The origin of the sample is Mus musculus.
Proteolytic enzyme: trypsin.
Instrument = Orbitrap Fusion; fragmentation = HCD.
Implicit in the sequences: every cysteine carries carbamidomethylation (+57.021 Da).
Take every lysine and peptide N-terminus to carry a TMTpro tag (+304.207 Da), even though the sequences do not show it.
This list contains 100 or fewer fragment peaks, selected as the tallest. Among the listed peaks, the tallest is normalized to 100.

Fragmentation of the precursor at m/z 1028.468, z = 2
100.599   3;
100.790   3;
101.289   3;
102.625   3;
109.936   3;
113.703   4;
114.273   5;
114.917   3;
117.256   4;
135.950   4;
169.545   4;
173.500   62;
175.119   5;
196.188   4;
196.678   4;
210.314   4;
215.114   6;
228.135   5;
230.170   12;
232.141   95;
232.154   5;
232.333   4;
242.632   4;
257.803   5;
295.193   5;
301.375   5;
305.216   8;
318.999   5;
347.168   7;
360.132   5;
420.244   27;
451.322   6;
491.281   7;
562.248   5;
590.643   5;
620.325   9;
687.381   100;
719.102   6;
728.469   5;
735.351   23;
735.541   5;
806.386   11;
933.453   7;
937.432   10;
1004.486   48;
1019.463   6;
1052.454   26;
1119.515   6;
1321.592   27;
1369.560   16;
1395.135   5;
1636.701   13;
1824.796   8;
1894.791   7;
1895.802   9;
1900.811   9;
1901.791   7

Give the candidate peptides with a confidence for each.
DAEDAMDAMDGAVLDGR [99%]

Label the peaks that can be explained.
y7 at 687.381, y2 at 232.141, y10 at 1004.486, b1 at 420.244, y13 at 1321.592, b7 at 1052.454, b4 at 735.351, b10 at 1369.560, y16 at 1636.701, b5 at 806.386, b6 at 937.432, b3 at 620.325, b15 at 1824.796, cleaved tag at 305.216, b2 at 491.281, y3 at 347.168, y9 at 933.453, parent-H2O^2 at 1019.463, y2-NH3 at 215.114, y11 at 1119.515, int. GAV at 228.135, y1 at 175.119